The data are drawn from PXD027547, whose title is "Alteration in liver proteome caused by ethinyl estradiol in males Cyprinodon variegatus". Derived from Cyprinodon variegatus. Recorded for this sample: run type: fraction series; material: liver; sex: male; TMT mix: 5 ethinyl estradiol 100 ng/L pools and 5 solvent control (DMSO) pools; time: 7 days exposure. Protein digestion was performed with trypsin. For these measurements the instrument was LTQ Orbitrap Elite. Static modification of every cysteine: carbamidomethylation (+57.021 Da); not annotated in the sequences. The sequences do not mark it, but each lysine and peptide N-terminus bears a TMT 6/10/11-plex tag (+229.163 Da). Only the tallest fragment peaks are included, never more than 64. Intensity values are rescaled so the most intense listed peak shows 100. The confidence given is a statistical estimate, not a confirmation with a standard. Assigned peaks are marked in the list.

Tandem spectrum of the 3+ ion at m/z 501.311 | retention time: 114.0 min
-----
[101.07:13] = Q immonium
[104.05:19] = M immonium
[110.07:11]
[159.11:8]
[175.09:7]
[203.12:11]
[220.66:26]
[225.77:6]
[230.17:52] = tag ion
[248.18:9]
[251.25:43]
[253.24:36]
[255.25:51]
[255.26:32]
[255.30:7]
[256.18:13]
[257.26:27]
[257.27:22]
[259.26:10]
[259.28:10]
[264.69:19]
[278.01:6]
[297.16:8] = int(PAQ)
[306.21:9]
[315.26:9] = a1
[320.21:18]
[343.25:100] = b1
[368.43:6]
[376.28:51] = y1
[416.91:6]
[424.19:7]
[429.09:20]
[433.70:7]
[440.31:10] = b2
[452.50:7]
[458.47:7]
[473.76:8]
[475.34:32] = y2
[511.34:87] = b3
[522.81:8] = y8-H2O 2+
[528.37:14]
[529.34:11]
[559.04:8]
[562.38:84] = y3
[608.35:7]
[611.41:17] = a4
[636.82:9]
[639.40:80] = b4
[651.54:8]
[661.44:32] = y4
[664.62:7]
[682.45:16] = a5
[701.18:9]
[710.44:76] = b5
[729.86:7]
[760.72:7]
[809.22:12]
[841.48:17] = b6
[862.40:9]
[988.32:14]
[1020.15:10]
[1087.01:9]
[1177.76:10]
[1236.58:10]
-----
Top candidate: LPAQAMVSVK
P(correct): 0.99
Molecular formula: C62[13C]8H122N14[15N]2O17S | Calculated monoisotopic mass: 1500.9104 Da | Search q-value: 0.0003 | Protein's organism: Cyprinodon variegatus | Measured neutral mass: 1500.911 Da